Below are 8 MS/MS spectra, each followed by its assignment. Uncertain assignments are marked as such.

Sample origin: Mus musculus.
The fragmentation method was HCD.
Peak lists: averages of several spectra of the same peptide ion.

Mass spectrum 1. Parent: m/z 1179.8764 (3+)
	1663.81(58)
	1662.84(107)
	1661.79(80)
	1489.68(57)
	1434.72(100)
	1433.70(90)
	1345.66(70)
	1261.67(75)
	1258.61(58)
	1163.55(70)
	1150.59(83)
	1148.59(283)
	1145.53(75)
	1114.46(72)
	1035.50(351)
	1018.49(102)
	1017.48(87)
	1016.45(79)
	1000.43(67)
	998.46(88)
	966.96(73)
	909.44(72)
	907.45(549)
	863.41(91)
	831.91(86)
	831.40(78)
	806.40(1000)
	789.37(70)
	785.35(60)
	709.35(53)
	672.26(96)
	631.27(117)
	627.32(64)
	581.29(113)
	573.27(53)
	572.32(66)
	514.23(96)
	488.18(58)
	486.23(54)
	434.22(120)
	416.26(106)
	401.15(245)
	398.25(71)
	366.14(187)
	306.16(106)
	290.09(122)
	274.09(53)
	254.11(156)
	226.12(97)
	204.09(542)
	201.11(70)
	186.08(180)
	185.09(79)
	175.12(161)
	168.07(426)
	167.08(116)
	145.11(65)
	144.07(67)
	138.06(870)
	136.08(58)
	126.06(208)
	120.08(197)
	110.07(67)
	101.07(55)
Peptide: (itraq4)-IASS(ph)SSENNFLSGSPSSPMGDILQTPQFQMR, doubtful; or (itraq4)-IASSSS(ph)ENNFLSGSPSSPMGDILQTPQFQMR, doubtful; or (itraq4)-IASSS(ph)SENNFLSGSPSSPMGDILQTPQFQMR, doubtful; or (itraq4)-IAS(ph)SSSENNFLSGSPSSPMGDILQTPQFQMR, doubtful
These differ only in where the modification sits.
Ion assignments, taking the likeliest candidate:
	1663.81(58) [?]
	1662.84(107) [?]
	1661.79(80) [?]
	1489.68(57) [?]
	1434.72(100) [?]
	1433.70(90) [?]
	1345.66(70) [?]
	1261.67(75) [y10+]
	1258.61(58) [?]
	1163.55(70) [b10-H3PO4+]
	1150.59(83) [?]
	1148.59(283) [y9+]
	1145.53(75) [?]
	1114.46(72) [b9+]
	1035.50(351) [y8+]
	1018.49(102) [y8-NH3+]
	1017.48(87) [?]
	1016.45(79) [?]
	1000.43(67) [?]
	998.46(88) [?]
	966.96(73) [y17++]
	909.44(72) [y16-H2O++]
	907.45(549) [y7+]
	863.41(91) [?]
	831.91(86) [y14++ isotope]
	831.40(78) [y14++]
	806.40(1000) [y6+]
	789.37(70) [y6-NH3+]
	785.35(60) [?]
	709.35(53) [y5+]
	672.26(96) [?]
	631.27(117) [?]
	627.32(64) [int PMGDIL]
	581.29(113) [y4+]
	573.27(53) [?]
	572.32(66) [b5-H3PO4+]
	514.23(96) [int PMGDI]
	488.18(58) [?]
	486.23(54) [?]
	434.22(120) [y3+]
	416.26(106) [b3+]
	401.15(245) [int PMGD]
	398.25(71) [b3-H2O+]
	366.14(187) [?]
	306.16(106) [y2+]
	290.09(122) [?]
	274.09(53) [?]
	254.11(156) [?]
	226.12(97) [int PQ]
	204.09(542) [?]
	201.11(70) [?]
	186.08(180) [?]
	185.09(79) [int SP]
	175.12(161) [y1+]
	168.07(426) [?]
	167.08(116) [int SP-H2O]
	145.11(65) [intact tag]
	144.07(67) [?]
	138.06(870) [?]
	136.08(58) [?]
	126.06(208) [?]
	120.08(197) [Imm-F]
	110.07(67) [?]
	101.07(55) [Imm-Q]

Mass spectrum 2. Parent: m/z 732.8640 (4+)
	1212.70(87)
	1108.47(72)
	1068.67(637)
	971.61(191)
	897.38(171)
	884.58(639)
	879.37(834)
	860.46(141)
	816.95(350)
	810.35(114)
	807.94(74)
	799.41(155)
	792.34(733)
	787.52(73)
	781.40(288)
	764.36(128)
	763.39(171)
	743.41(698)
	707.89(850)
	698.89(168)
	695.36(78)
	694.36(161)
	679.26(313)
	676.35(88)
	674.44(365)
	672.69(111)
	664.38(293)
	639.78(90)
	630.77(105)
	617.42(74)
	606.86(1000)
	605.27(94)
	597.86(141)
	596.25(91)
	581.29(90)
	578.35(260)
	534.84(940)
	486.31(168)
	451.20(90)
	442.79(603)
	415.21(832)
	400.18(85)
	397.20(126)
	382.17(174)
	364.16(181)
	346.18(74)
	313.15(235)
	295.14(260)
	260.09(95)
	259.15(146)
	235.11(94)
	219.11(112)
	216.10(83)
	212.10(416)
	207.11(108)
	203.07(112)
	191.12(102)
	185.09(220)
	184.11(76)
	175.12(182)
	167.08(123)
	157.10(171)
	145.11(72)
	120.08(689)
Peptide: (itraq4)-NSS(ph)PSISPNTSFASDGSPSPLGGIK(itraq4)R, fairly confident
Ion assignments:
	1212.70(87) [?]
	1108.47(72) [?]
	1068.67(637) [y9+]
	971.61(191) [y8+]
	897.38(171) [b7+]
	884.58(639) [y7+]
	879.37(834) [b7-H2O+]
	860.46(141) [y16++]
	816.95(350) [y15++]
	810.35(114) [b6+]
	807.94(74) [y15-H2O++]
	799.41(155) [b7-H3PO4+]
	792.34(733) [b6-H2O+]
	787.52(73) [y6+]
	781.40(288) [?]
	764.36(128) [?]
	763.39(171) [?]
	743.41(698) [y14++]
	707.89(850) [y13++]
	698.89(168) [y13-H2O++]
	695.36(78) [?]
	694.36(161) [?]
	679.26(313) [b5-H2O+]
	676.35(88) [?]
	674.44(365) [y5+]
	672.69(111) [?]
	664.38(293) [y12++]
	639.78(90) [?]
	630.77(105) [?]
	617.42(74) [y4+]
	606.86(1000) [y11++]
	605.27(94) [?]
	597.86(141) [y11-H2O++]
	596.25(91) [?]
	581.29(90) [?]
	578.35(260) [y10++]
	534.84(940) [y9++]
	486.31(168) [y8++]
	451.20(90) [?]
	442.79(603) [y7++]
	415.21(832) [b3-H3PO4+]
	400.18(85) [int SPNT]
	397.20(126) [?]
	382.17(174) [?]
	364.16(181) [?]
	346.18(74) [b2+]
	313.15(235) [int PNT]
	295.14(260) [int PNT-H2O]
	260.09(95) [int SDG]
	259.15(146) [b1+]
	235.11(94) [int SF]
	219.11(112) [int FA]
	216.10(83) [int NT]
	212.10(416) [int PN]
	207.11(108) [int SF-CO]
	203.07(112) [int SD]
	191.12(102) [int FA-CO]
	185.09(220) [int PS]
	184.11(76) [int PN-CO]
	175.12(182) [y1+]
	167.08(123) [int PS-H2O]
	157.10(171) [int PS-CO]
	145.11(72) [intact tag]
	120.08(689) [Imm-F]

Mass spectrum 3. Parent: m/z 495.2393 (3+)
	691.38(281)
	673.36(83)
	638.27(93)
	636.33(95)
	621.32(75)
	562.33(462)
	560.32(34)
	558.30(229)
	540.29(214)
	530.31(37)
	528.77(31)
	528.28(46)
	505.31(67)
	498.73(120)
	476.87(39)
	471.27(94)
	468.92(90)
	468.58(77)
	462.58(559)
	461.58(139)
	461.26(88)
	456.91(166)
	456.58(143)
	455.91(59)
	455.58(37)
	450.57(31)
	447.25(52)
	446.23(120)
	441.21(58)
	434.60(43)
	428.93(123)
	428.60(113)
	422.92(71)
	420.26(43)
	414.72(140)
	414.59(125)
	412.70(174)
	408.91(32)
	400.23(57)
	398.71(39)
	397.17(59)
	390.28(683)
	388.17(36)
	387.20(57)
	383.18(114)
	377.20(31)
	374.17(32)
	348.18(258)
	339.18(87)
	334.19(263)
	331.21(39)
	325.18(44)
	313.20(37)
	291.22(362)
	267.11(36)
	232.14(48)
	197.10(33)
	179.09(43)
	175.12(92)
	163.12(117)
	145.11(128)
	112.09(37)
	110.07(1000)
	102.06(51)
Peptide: (itraq4)-SVS(ph)ASHEGDVK(itraq4), fairly confident
Ion assignments:
	691.38(281) [y5+]
	673.36(83) [y5-H2O+]
	638.27(93) [b5-H2O+]
	636.33(95) [?]
	621.32(75) [?]
	562.33(462) [y4+]
	560.32(34) [?]
	558.30(229) [b5-H3PO4+]
	540.29(214) [?]
	530.31(37) [?]
	528.77(31) [?]
	528.28(46) [?]
	505.31(67) [y3+]
	498.73(120) [b9-H3PO4++]
	476.87(39) [?]
	471.27(94) [b4-H3PO4+]
	468.92(90) [?]
	468.58(77) [?]
	462.58(559) [parent-H3PO4+++]
	461.58(139) [?]
	461.26(88) [?]
	456.91(166) [?]
	456.58(143) [?]
	455.91(59) [?]
	455.58(37) [?]
	450.57(31) [?]
	447.25(52) [?]
	446.23(120) [?]
	441.21(58) [b8-H3PO4++]
	434.60(43) [?]
	428.93(123) [?]
	428.60(113) [?]
	422.92(71) [?]
	420.26(43) [?]
	414.72(140) [y6++]
	414.59(125) [?]
	412.70(174) [b7-H3PO4++]
	408.91(32) [?]
	400.23(57) [b3-H3PO4+]
	398.71(39) [?]
	397.17(59) [b6++]
	390.28(683) [y2+]
	388.17(36) [b6-H2O++]
	387.20(57) [?]
	383.18(114) [?]
	377.20(31) [?]
	374.17(32) [?]
	348.18(258) [b6-H3PO4++]
	339.18(87) [?]
	334.19(263) [?]
	331.21(39) [b2+]
	325.18(44) [?]
	313.20(37) [b2-H2O+]
	291.22(362) [y1+]
	267.11(36) [int HE]
	232.14(48) [b1+]
	197.10(33) [?]
	179.09(43) [?]
	175.12(92) [?]
	163.12(117) [?]
	145.11(128) [intact tag]
	112.09(37) [?]
	110.07(1000) [Imm-H]
	102.06(51) [Imm-E]

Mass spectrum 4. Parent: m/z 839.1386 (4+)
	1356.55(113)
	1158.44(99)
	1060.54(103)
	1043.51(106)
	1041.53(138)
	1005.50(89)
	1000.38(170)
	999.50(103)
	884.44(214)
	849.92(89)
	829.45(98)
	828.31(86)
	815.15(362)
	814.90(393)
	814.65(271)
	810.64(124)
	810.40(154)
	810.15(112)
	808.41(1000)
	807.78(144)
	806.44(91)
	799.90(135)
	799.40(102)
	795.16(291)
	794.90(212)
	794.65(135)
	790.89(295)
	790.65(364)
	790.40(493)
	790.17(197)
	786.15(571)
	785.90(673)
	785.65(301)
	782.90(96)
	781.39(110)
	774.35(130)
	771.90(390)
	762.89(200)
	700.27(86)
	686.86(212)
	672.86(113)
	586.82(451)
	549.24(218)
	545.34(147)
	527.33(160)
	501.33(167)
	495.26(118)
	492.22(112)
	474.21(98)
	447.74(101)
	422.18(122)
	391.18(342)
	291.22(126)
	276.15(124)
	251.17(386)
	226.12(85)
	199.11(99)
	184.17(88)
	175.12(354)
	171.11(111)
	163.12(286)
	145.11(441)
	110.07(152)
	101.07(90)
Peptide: (itraq4)-MDTGPQS(ph)LSGK(itraq4)ST(ph)PSSGDVQVTEDAVRR, tentative; or (itraq4)-MDTGPQSLS(ph)GK(itraq4)ST(ph)PSSGDVQVTEDAVRR, doubtful; or (itraq4)-MDTGPQS(ph)LSGK(itraq4)S(ph)TPSSGDVQVTEDAVRR, doubtful; or (itraq4)-MDTGPQSLSGK(itraq4)S(ph)T(ph)PSSGDVQVTEDAVRR, doubtful
These differ only in where the modification sits.
Ion assignments, taking the likeliest candidate:
	1356.55(113) [?]
	1158.44(99) [?]
	1060.54(103) [?]
	1043.51(106) [?]
	1041.53(138) [?]
	1005.50(89) [?]
	1000.38(170) [?]
	999.50(103) [?]
	884.44(214) [?]
	849.92(89) [y16-H3PO4++]
	829.45(98) [?]
	828.31(86) [?]
	815.15(362) [parent-H3PO4++++ 2nd isotope]
	814.90(393) [parent-H3PO4++++ isotope]
	814.65(271) [parent-H3PO4++++]
	810.64(124) [?]
	810.40(154) [?]
	810.15(112) [?]
	808.41(1000) [y15++]
	807.78(144) [?]
	806.44(91) [?]
	799.90(135) [y15-NH3++]
	799.40(102) [y15-H2O++]
	795.16(291) [?]
	794.90(212) [?]
	794.65(135) [?]
	790.89(295) [?]
	790.65(364) [?]
	790.40(493) [?]
	790.17(197) [?]
	786.15(571) [?]
	785.90(673) [?]
	785.65(301) [?]
	782.90(96) [?]
	781.39(110) [?]
	774.35(130) [b6+]
	771.90(390) [?]
	762.89(200) [?]
	700.27(86) [?]
	686.86(212) [b11-H3PO4++]
	672.86(113) [?]
	586.82(451) [y10++]
	549.24(218) [b4+]
	545.34(147) [?]
	527.33(160) [?]
	501.33(167) [y4+]
	495.26(118) [?]
	492.22(112) [b3+]
	474.21(98) [b3-H2O+]
	447.74(101) [?]
	422.18(122) [?]
	391.18(342) [b2+]
	291.22(126) [?]
	276.15(124) [b1+]
	251.17(386) [y4++]
	226.12(85) [?]
	199.11(99) [?]
	184.17(88) [?]
	175.12(354) [y1+]
	171.11(111) [?]
	163.12(286) [?]
	145.11(441) [intact tag]
	110.07(152) [?]
	101.07(90) [Imm-Q]

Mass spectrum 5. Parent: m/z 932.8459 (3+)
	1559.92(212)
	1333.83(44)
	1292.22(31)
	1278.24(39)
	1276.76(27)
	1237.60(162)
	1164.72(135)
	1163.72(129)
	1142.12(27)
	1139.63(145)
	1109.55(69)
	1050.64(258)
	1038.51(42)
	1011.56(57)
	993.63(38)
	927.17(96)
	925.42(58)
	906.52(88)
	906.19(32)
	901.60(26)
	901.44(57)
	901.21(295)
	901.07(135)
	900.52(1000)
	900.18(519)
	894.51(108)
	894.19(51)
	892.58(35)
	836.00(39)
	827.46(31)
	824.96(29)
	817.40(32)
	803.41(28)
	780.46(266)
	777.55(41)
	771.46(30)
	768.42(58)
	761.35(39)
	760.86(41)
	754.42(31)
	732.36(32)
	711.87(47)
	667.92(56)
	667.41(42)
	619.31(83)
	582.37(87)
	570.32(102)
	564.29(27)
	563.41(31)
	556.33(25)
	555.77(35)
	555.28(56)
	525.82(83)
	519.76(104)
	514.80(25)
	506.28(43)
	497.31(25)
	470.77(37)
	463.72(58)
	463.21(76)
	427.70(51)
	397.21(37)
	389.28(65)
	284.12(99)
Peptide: (itraq4)-RSVS(ph)EAALAQPEGLLGTDTLK(itraq4)K(itraq4), tentative; or (itraq4)-RS(ph)VSEAALAQPEGLLGTDTLK(itraq4)K(itraq4), tentative
These differ only in where the modification sits.
Ion assignments, taking the likeliest candidate:
	1559.92(212) [y12+]
	1333.83(44) [y10+]
	1292.22(31) [?]
	1278.24(39) [?]
	1276.76(27) [?]
	1237.60(162) [b10+]
	1164.72(135) [y8+ isotope]
	1163.72(129) [y8+]
	1142.12(27) [?]
	1139.63(145) [b10-H3PO4+]
	1109.55(69) [b9+]
	1050.64(258) [y7+]
	1038.51(42) [b8+]
	1011.56(57) [b9-H3PO4+]
	993.63(38) [y6+]
	927.17(96) [parent-NH3+++]
	925.42(58) [b7+]
	906.52(88) [?]
	906.19(32) [?]
	901.60(26) [?]
	901.44(57) [?]
	901.21(295) [?]
	901.07(135) [?]
	900.52(1000) [parent-H3PO4+++ isotope]
	900.18(519) [parent-H3PO4+++]
	894.51(108) [?]
	894.19(51) [?]
	892.58(35) [y5+]
	836.00(39) [?]
	827.46(31) [b7-H3PO4+]
	824.96(29) [b15-H3PO4++]
	817.40(32) [b14++]
	803.41(28) [?]
	780.46(266) [y12++]
	777.55(41) [y4+]
	771.46(30) [y12-H2O++]
	768.42(58) [b14-H3PO4++]
	761.35(39) [b13++ isotope]
	760.86(41) [b13++]
	754.42(31) [?]
	732.36(32) [b12++]
	711.87(47) [b13-H3PO4++]
	667.92(56) [y10++ isotope]
	667.41(42) [y10++]
	619.31(83) [b10++]
	582.37(87) [y8++]
	570.32(102) [b10-H3PO4++]
	564.29(27) [?]
	563.41(31) [y2+]
	556.33(25) [b4-H3PO4+]
	555.77(35) [?]
	555.28(56) [b9++]
	525.82(83) [y7++]
	519.76(104) [b8++]
	514.80(25) [?]
	506.28(43) [b9-H3PO4++]
	497.31(25) [y6++]
	470.77(37) [b8-H3PO4++]
	463.72(58) [b7++ isotope]
	463.21(76) [b7++]
	427.70(51) [b6++]
	397.21(37) [int PEGL]
	389.28(65) [y4++]
	284.12(99) [int PEG]

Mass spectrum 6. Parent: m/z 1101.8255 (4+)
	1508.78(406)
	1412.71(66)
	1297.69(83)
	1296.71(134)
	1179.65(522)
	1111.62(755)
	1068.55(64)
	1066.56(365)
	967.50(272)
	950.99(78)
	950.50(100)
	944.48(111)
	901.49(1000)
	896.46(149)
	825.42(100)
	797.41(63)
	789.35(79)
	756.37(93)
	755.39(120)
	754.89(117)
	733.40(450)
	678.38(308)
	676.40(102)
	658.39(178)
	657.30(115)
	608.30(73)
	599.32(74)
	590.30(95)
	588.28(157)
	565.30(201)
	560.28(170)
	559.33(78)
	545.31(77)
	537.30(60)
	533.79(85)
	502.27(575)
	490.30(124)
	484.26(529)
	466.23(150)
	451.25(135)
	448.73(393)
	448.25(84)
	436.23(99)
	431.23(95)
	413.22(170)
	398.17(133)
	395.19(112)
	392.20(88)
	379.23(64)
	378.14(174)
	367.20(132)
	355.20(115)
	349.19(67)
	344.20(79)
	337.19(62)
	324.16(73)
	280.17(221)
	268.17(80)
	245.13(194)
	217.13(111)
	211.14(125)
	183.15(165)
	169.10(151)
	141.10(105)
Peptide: (itraq4)-AQSAPPEAAVLPLS(ph)PLSVPAVSPTPFFPDGGAPIPAPSIFNR, tentative; or (itraq4)-AQSAPPEAAVLPLSPLSVPAVS(ph)PTPFFPDGGAPIPAPSIFNR, doubtful; or (itraq4)-AQSAPPEAAVLPLSPLSVPAVSPT(ph)PFFPDGGAPIPAPSIFNR, doubtful; or (itraq4)-AQSAPPEAAVLPLSPLS(ph)VPAVSPTPFFPDGGAPIPAPSIFNR, doubtful
These differ only in where the modification sits.
Ion assignments, taking the likeliest candidate:
	1508.78(406) [y15+]
	1412.71(66) [?]
	1297.69(83) [?]
	1296.71(134) [y13+]
	1179.65(522) [b11+]
	1111.62(755) [y10+]
	1068.55(64) [?]
	1066.56(365) [b10+]
	967.50(272) [b9+]
	950.99(78) [y18++ isotope]
	950.50(100) [y18++]
	944.48(111) [?]
	901.49(1000) [y8+]
	896.46(149) [b8+]
	825.42(100) [b7+]
	797.41(63) [?]
	789.35(79) [?]
	756.37(93) [?]
	755.39(120) [y15++ isotope]
	754.89(117) [y15++]
	733.40(450) [y6+]
	678.38(308) [?]
	676.40(102) [?]
	658.39(178) [?]
	657.30(115) [?]
	608.30(73) [?]
	599.32(74) [b5+]
	590.30(95) [int PTPFF]
	588.28(157) [int PLS(ph)PL]
	565.30(201) [int PPEAAV]
	560.28(170) [?]
	559.33(78) [?]
	545.31(77) [?]
	537.30(60) [?]
	533.79(85) [?]
	502.27(575) [b4+]
	490.30(124) [?]
	484.26(529) [b4-H2O+]
	466.23(150) [int PPEAA]
	451.25(135) [y8++]
	448.73(393) [?]
	448.25(84) [?]
	436.23(99) [y3+]
	431.23(95) [b3+]
	413.22(170) [?]
	398.17(133) [int PDGGA]
	395.19(112) [int APPE]
	392.20(88) [int PFF]
	379.23(64) [int APIP]
	378.14(174) [int PLS(ph)]
	367.20(132) [y6++]
	355.20(115) [int SVPA]
	349.19(67) [?]
	344.20(79) [b2+]
	337.19(62) [?]
	324.16(73) [int PPE]
	280.17(221) [?]
	268.17(80) [int VPA]
	245.13(194) [int PF]
	217.13(111) [int PF-CO]
	211.14(125) [int LP]
	183.15(165) [int LP-CO]
	169.10(151) [int AP]
	141.10(105) [int AP-CO]

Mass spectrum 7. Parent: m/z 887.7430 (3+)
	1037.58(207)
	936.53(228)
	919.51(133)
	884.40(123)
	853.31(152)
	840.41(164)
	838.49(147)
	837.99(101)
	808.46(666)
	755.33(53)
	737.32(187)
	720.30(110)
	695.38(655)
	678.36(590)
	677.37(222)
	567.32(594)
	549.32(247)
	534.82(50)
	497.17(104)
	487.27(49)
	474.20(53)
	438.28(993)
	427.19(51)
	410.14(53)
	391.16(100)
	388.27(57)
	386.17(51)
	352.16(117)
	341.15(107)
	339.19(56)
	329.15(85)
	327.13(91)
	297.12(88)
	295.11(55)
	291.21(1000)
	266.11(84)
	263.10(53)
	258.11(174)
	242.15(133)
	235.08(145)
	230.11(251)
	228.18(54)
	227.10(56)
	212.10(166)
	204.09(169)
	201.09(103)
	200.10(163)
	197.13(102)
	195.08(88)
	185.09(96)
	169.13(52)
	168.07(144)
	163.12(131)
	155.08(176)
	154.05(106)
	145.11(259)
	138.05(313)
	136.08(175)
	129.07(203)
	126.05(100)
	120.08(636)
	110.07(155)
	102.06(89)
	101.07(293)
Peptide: (itraq4)-EGGSS(ph)NVFSMFEQTQIQEFK(itraq4), tentative; or (itraq4)-EGGS(ph)SNVFSMFEQTQIQEFK(itraq4), tentative
These differ only in where the modification sits.
Ion assignments, taking the likeliest candidate:
	1037.58(207) [y7+]
	936.53(228) [y6+]
	919.51(133) [?]
	884.40(123) [?]
	853.31(152) [?]
	840.41(164) [?]
	838.49(147) [?]
	837.99(101) [?]
	808.46(666) [y5+]
	755.33(53) [?]
	737.32(187) [?]
	720.30(110) [?]
	695.38(655) [y4+]
	678.36(590) [y4-NH3+]
	677.37(222) [y4-H2O+]
	567.32(594) [y3+]
	549.32(247) [y3-H2O+]
	534.82(50) [?]
	497.17(104) [?]
	487.27(49) [?]
	474.20(53) [?]
	438.28(993) [y2+]
	427.19(51) [?]
	410.14(53) [?]
	391.16(100) [?]
	388.27(57) [?]
	386.17(51) [?]
	352.16(117) [?]
	341.15(107) [?]
	339.19(56) [y4-H2O++]
	329.15(85) [?]
	327.13(91) [?]
	297.12(88) [?]
	295.11(55) [?]
	291.21(1000) [y1+]
	266.11(84) [?]
	263.10(53) [?]
	258.11(174) [int EQ]
	242.15(133) [int QI]
	235.08(145) [?]
	230.11(251) [int QT]
	228.18(54) [?]
	227.10(56) [?]
	212.10(166) [int QT-H2O]
	204.09(169) [?]
	201.09(103) [?]
	200.10(163) [?]
	197.13(102) [?]
	195.08(88) [?]
	185.09(96) [?]
	169.13(52) [?]
	168.07(144) [?]
	163.12(131) [?]
	155.08(176) [?]
	154.05(106) [?]
	145.11(259) [intact tag]
	138.05(313) [?]
	136.08(175) [?]
	129.07(203) [?]
	126.05(100) [?]
	120.08(636) [Imm-F]
	110.07(155) [?]
	102.06(89) [Imm-E]
	101.07(293) [Imm-Q]

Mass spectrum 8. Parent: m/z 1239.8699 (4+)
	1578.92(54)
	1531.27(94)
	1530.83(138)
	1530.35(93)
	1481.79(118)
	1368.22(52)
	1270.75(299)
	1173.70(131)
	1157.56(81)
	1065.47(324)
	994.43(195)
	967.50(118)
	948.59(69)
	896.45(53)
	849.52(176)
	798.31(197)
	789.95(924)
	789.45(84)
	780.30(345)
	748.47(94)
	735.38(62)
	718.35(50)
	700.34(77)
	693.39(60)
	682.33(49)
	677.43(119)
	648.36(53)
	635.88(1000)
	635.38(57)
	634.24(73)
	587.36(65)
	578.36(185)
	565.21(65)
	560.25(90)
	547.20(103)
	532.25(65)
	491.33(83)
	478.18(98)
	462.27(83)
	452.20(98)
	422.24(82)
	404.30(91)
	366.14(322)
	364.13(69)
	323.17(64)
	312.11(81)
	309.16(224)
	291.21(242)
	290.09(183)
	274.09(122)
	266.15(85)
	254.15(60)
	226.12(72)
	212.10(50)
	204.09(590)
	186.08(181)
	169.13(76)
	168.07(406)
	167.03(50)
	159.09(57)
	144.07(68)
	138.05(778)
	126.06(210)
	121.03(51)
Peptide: (itraq4)-S(ph)PSSSQPVAPVS(ph)PVWSPGVAPAQRPAFSTSNPPNPPQVTAVSSIK(itraq4), tentative; or (itraq4)-S(ph)PSSSQPVAPVSPVWS(ph)PGVAPAQRPAFSTSNPPNPPQVTAVSSIK(itraq4), doubtful
These differ only in where the modification sits.
Ion assignments, taking the likeliest candidate:
	1578.92(54) [y14+]
	1531.27(94) [?]
	1530.83(138) [y29++ isotope]
	1530.35(93) [y29++]
	1481.79(118) [?]
	1368.22(52) [y25++]
	1270.75(299) [y11+]
	1173.70(131) [y10+]
	1157.56(81) [?]
	1065.47(324) [b9+]
	994.43(195) [b8+]
	967.50(118) [b9-H3PO4+]
	948.59(69) [y8+]
	896.45(53) [b8-H3PO4+]
	849.52(176) [y7+]
	798.31(197) [b6+]
	789.95(924) [y14++]
	789.45(84) [?]
	780.30(345) [b6-H2O+]
	748.47(94) [y6+]
	735.38(62) [?]
	718.35(50) [?]
	700.34(77) [b6-H3PO4+]
	693.39(60) [?]
	682.33(49) [?]
	677.43(119) [y5+]
	648.36(53) [?]
	635.88(1000) [y11++]
	635.38(57) [?]
	634.24(73) [?]
	587.36(65) [y10++]
	578.36(185) [y4+]
	565.21(65) [b4-H2O+]
	560.25(90) [int PVS(ph)PV]
	547.20(103) [?]
	532.25(65) [?]
	491.33(83) [y3+]
	478.18(98) [b3-H2O+]
	462.27(83) [?]
	452.20(98) [?]
	422.24(82) [int PPQV]
	404.30(91) [y2+]
	366.14(322) [?]
	364.13(69) [int PVS(ph)]
	323.17(64) [int PPQ]
	312.11(81) [b1+]
	309.16(224) [int NPP]
	291.21(242) [y1+]
	290.09(183) [?]
	274.09(122) [?]
	266.15(85) [?]
	254.15(60) [int PGV]
	226.12(72) [int QP]
	212.10(50) [int NP]
	204.09(590) [?]
	186.08(181) [?]
	169.13(76) [?]
	168.07(406) [?]
	167.03(50) [?]
	159.09(57) [Imm-W]
	144.07(68) [?]
	138.05(778) [?]
	126.06(210) [?]
	121.03(51) [?]